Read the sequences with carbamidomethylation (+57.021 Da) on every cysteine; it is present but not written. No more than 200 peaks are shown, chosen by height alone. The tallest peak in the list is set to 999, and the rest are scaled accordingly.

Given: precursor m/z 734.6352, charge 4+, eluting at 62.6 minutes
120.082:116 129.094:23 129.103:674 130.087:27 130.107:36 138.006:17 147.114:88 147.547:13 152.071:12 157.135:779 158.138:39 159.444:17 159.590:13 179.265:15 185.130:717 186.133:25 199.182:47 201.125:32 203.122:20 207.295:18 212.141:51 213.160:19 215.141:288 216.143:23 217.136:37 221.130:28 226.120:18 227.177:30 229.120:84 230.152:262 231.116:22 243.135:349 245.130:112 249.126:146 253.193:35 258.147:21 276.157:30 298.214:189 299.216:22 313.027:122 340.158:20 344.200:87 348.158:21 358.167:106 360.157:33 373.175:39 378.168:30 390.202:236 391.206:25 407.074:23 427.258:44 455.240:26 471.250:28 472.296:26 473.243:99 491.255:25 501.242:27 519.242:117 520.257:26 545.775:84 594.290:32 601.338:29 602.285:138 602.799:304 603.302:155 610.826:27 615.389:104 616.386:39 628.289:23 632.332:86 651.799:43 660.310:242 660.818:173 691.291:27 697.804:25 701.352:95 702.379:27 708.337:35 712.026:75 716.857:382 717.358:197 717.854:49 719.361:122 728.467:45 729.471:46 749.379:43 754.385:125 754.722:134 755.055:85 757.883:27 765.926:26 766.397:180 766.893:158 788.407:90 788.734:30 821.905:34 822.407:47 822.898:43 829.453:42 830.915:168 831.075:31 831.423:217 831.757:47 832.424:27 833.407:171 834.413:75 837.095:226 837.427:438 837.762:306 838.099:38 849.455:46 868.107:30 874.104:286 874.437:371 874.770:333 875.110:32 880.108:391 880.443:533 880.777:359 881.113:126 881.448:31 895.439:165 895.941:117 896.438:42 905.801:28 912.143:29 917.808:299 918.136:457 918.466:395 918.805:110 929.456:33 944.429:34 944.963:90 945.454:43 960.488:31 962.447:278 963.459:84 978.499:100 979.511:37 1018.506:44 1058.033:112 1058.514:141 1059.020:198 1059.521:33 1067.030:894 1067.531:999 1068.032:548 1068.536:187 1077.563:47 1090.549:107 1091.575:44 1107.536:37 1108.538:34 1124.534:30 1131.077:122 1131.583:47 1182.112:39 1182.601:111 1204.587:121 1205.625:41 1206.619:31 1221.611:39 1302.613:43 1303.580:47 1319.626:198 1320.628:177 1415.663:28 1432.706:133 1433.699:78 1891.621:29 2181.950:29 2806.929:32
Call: ALIEFTKPFVEEVIDNKENSLENEK
Estimated confidence: very strong
Chemical formula: C131H207N31O45
Mass error: +8.7 ppm
Explained intensity: 84%
Protein match: Glomulin (GLMN, Q92990)
Position in protein: 179-203
Precursor neutral mass: 2934.512 Da
Residues the ladder does not order: A1-L2, F5-T6
Peak labels:
- y(1), 147.114
- y(2), 276.157
- y(3), 390.202
- y(4), 519.242
- y(5), 632.332
- y(6), 719.361
- y(7), 833.407
- y(8), 962.447
- y(9), 1090.549
- y(9)++, 545.775
- y(10), 1204.587
- y(10)++, 602.799
- y(11), 1319.626
- y(11)++, 660.310
- y(12), 1432.706
- y(12)++, 716.857
- y(13)++, 766.397
- y(14)++, 830.915
- y(15)++, 895.439
- y(16)++, 944.963
- y(17)++, 1018.506
- y(18)++, 1067.030
- y(19)++, 1131.077
- y(19)+++, 754.385
- y(21)+++, 837.095
- y(22)+++, 880.108
- y(23)+++, 917.808
- b(2), 185.130
- b(3), 298.214
- b(4), 427.258
- b(22)+++, 849.455
- y(1)-H2O, 129.103
- y(1)-NH3, 130.087
- y(2)-H2O, 258.147
- y(3)-NH3, 373.175
- y(4)-H2O, 501.242
- y(6)-H2O, 701.352
- y(8)-H2O, 944.429
- y(10)-NH3++, 594.290
- y(11)-NH3++, 651.799
- y(12)-NH3, 1415.663
- y(12)-NH3++, 708.337
- y(13)-NH3++, 757.883
- y(14)-H2O++, 821.905
- y(14)-NH3++, 822.407
- y(18)-H2O++, 1058.033
- y(18)-NH3++, 1058.514
- a(2), 157.135
- internal LI-CO, 199.182
- internal SL, 201.125
- internal TK-H2O, 212.141
- internal VI, 213.160
- internal IE-CO, 215.141
- internal PF-CO, 217.136
- internal FT-CO, 221.130
- internal LI, 227.177
- internal VE, 229.120
- internal TK, 230.152
- internal FT-H2O, 231.116
- internal IE, 243.135
- internal PF, 245.130
- internal FT, 249.126
- internal PFV, 344.200
- internal EFT-H2O, 360.157
- internal EFT, 378.168
- internal EEVI, 471.250
- internal KPFV, 472.296
- internal PFVE, 473.243
- internal IEFT, 491.255
- internal PFVEE, 602.285
- F immonium, 120.082
- y(1)-H2O isotope, 130.107
- a(2) isotope, 158.138
- b(2) isotope, 186.133
- internal IE-CO isotope, 216.143
- b(3) isotope, 299.216
- y(3) isotope, 391.206
- y(10)++ isotope, 603.302
- y(11)++ isotope, 660.818
- y(12)++ isotope, 717.358
- y(12)++ 2nd isotope, 717.854
- y(19)+++ isotope, 754.722
- y(19)+++ 2nd isotope, 755.055
- y(13)++ isotope, 766.893
- y(14)++ isotope, 831.423
- y(7) isotope, 834.413
- y(21)+++ isotope, 837.427
- y(21)+++ 2nd isotope, 837.762
- y(21)+++ 3rd isotope, 838.099
- y(22)+++ isotope, 880.443
- y(22)+++ 2nd isotope, 880.777
- y(22)+++ 3rd isotope, 881.113
- y(15)++ isotope, 895.941
- y(15)++ 2nd isotope, 896.438
- y(23)+++ isotope, 918.136
- y(23)+++ 2nd isotope, 918.466
- y(23)+++ 3rd isotope, 918.805
- y(8) isotope, 963.459
- y(18)-NH3++ isotope, 1059.020
- y(18)-NH3++ 2nd isotope, 1059.521
- y(18)++ isotope, 1067.531
- y(18)++ 2nd isotope, 1068.032
- y(18)++ 3rd isotope, 1068.536
- y(19)++ isotope, 1131.583
- y(11) isotope, 1320.628
- y(12) isotope, 1433.699

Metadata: The biological material was derived from Homo sapiens. The protease used was trypsin. Peptides were fragmented with HCD.